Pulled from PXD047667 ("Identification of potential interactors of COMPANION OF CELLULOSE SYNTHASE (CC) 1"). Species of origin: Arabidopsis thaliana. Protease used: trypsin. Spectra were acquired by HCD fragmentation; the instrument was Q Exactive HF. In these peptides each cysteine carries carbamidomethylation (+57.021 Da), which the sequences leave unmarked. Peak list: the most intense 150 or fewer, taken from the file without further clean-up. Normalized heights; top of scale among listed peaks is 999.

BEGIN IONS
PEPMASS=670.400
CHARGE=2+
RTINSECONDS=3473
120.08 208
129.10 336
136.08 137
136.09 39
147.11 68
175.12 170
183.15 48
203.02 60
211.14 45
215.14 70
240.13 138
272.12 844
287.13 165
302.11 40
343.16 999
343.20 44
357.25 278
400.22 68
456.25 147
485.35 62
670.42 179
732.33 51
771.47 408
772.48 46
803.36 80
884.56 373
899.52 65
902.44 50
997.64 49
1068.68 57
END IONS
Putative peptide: (+43.01)-DIALITGQKPIK
Est. probability: 0.85
Alternatives: none found
Calculated monoisotopic mass: 1338.7871 Da | Explained intensity: 76% | Bond coverage: 7 of 11 | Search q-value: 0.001 | Source protein: Large ribosomal subunit protein uL5c (RPL5, O04603) | Neutral mass: 1338.785 Da | Residues whose order the peaks leave open: D1-I2, T6-Q8, P10-I11
Assignments: 129.10 y1-H2O; 147.11 y1; 183.15 int(PI-CO); 211.14 int(PI); 215.14 int(IT); 272.12 b2; 287.13 int(TGQ); 343.16 b3; 357.25 y3; 400.22 int(ITGQ); 456.25 b4; 485.35 y4; 771.47 y7; 772.48 y7 13C; 884.56 y8; 997.64 y9; 1068.68 y10